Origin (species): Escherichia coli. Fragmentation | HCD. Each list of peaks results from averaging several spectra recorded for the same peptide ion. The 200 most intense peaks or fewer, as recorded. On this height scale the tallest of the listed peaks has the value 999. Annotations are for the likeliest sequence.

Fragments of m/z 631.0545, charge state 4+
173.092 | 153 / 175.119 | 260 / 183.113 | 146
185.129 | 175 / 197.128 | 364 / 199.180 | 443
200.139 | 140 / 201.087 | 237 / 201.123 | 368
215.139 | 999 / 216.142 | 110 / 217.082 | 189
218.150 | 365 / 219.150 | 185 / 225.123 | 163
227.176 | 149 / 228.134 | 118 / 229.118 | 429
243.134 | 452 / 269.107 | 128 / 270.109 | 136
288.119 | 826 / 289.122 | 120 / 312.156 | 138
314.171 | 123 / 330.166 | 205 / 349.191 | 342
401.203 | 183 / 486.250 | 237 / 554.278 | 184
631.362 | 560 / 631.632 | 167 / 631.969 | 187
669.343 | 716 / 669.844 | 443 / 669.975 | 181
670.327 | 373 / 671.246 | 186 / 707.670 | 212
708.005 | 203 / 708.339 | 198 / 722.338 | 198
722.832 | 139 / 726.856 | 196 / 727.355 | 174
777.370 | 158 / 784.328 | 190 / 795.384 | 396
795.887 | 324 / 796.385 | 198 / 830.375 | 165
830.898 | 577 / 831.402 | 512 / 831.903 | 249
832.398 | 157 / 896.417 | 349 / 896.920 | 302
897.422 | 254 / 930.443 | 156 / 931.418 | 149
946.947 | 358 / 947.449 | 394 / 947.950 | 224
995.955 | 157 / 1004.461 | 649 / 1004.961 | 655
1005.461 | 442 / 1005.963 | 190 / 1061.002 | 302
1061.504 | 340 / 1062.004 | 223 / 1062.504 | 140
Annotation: y2 +AK = 218.150 | y3 +M = 349.191 | y4 +H = 486.250 | y6 +YQ = 777.370 | y10(2+) = 669.343 | y11(2+) +D = 726.856 | y12(2+) +H = 795.384 | y13(2+) +A = 830.898 | y14(2+) +M = 896.417 | y15(2+) +T = 946.947 | y16(2+) +D = 1004.461 | y16(3+) = 669.975 | y17(2+) +L = 1061.002 | y17(3+) = 707.670 | b3 +SAE = 288.119 | b4 +L = 401.203 | y2-18 = 200.139 | y2-17 = 201.123 | y16-17(2+) = 995.955 | b3-18 = 270.109 | int(AE-28) = 173.092 | int(LL-28) = 199.180 | int(AE) = 201.087 | int(EL-28) = 215.139 | int(DT) = 217.082 | int(EL-18) = 225.123 | int(LL) = 227.176 | int(LD) = 229.118 | int(EL) = 243.134 | int(HM) = 269.107 | int(LDT-18) = 312.156 | int(AEL) = 314.171 | int(LDT) = 330.166 | int(EL-28) isotope = 216.142 | b3 isotope = 289.122 | y10(2+) isotope = 669.844 | y17(3+) isotope = 708.005 | y17(3+) 2nd isotope = 708.339 | y11(2+) isotope = 727.355 | y12(2+) isotope = 795.887 | y12(2+) 2nd isotope = 796.385 | y13(2+) isotope = 831.402 | y13(2+) 2nd isotope = 831.903 | y13(2+) 3rd isotope = 832.398 | y14(2+) isotope = 896.920 | y14(2+) 2nd isotope = 897.422 | y15(2+) isotope = 947.449 | y15(2+) 2nd isotope = 947.950 | y16(2+) isotope = 1004.961 | y16(2+) 2nd isotope = 1005.461 | y16(2+) 3rd isotope = 1005.963 | y17(2+) isotope = 1061.504 | y17(2+) 2nd isotope = 1062.004 | y17(2+) 3rd isotope = 1062.504
Peptide: SAELLDTMAHDYRQLYQHMAK (confidence 99%)
Theoretical neutral mass: 2520.1890 Da
Intensity explained: 81%
From protein: Z-ring associated protein G (zapG, P0ADW3)
Protein positions: 59-79
Organism: Escherichia coli
Order not shown by the fragments: S1-E3, Y12-L15, Y16-Q17, A20-K21